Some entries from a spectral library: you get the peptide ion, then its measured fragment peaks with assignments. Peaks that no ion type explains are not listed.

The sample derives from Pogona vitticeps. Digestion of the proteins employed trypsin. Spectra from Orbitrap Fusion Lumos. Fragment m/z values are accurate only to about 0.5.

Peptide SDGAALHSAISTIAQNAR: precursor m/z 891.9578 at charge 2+
402.15 14 <b5>, 497.19 9 <b6-18>,
515.26 9 <b6>, 559.41 10 <y5>,
652.40 25 <b7>, 739.38 14 <b8>,
810.44 16 <b9>, 843.47 12 <y8-17>,
860.52 37 <y8>, 883.29 32 <precursor-18^2>,
923.52 19 <b10>, 973.60 32 <y9>,
1044.58 46 <y10>, 1131.61 100 <y11>,
1268.71 71 <y12>, 1381.72 21 <y13>
Confidence: very high, 99%